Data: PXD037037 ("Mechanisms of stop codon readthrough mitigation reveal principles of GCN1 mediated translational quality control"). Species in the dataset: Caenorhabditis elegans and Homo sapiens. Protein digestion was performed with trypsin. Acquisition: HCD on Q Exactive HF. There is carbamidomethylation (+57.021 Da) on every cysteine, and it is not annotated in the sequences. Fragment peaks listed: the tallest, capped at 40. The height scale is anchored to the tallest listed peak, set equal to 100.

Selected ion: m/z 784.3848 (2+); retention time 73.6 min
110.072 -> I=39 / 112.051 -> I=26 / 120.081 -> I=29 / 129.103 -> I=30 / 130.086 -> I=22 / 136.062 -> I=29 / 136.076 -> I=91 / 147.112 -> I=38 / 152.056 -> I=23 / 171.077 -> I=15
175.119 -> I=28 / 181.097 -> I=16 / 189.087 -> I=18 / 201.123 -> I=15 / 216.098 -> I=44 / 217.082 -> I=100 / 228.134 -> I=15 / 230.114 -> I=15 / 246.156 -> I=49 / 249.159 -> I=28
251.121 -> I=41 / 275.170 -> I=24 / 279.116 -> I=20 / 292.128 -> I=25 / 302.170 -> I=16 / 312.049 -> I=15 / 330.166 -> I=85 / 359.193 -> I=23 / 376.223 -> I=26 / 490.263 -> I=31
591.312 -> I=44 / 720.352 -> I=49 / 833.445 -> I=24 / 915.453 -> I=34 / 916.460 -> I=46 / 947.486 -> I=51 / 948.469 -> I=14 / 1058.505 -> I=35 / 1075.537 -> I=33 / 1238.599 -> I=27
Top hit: TN[+0.9840]LYQNLETNTQK 98%
Modifications: deamidation on N2; Chemical formula: C66H106N18O26; Calculated monoisotopic mass: 1566.7526 Da; Share of listed intensity explained: 65%; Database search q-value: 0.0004; From protein: Cytochrome b-c1 complex subunit 1, mitochondrial (ucr-1, P98080); Organism: Caenorhabditis elegans; Measured neutral mass: 1566.755 Da; Residues whose order the peaks leave open: T1-N2
Fragment matches: 129.103 y1-18; 130.086 y1-17; 136.076 Y immonium; 147.112 y1; 189.087 a2; 216.098 int. TN; 217.082 b2; 228.134 int. NL; 230.114 int. TQ; 275.170 y2; 292.128 int. YQ; 302.170 a3; 330.166 b3; 359.193 y3-17; 376.223 y3; 490.263 y4; 591.312 y5; 720.352 y6; 833.445 y7; 947.486 y8; 1058.505 y9-17; 1075.537 y9; 1238.599 y10